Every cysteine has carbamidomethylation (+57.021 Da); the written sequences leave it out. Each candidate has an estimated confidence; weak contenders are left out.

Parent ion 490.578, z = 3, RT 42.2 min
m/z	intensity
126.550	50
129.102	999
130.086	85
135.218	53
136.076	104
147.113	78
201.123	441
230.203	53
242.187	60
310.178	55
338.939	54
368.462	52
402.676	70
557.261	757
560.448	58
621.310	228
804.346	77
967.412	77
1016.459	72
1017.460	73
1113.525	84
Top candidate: DIKPFDRCQYK
Reliability: 0.99
PTMs: only the fixed ones
Formula: C65H100N18O19S
Calculated mass: 1468.7133 Da
Explained intensity: 87%
Backbone bonds with an ion: 5 of 10
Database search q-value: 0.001
Protein: Uncharacterized protein LOC113505154 (LOC113505206, A0A7E5WTX0)
Measured neutral mass: 1468.712 Da
Stretches of unproven order: D1-I2, F5-Q9
Peak labels:
- 129.102: y1-H2O
- 130.086: y1-NH3
- 136.076: imm. Y
- 147.113: y1
- 201.123: a2
- 242.187: internal IK
- 310.178: y2
- 557.261: y8++
- 621.310: y9++
- 804.346: internal PFDRCQ
- 1016.459: y7
- 1017.460: y7 isotope
- 1113.525: y8

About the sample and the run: Taxonomy: Trichoplusia ni. Recorded for this sample: strain: High Five cells; material: purified recombinant human UBR4/KCMF1/CALM1 complex with copurified insect proteins; extract: HisTrap affinity and size-exclusion purification. Digestion of the proteins employed Asp-N. Note that the data were acquired on Orbitrap Exploris 480 with HCD fragmentation.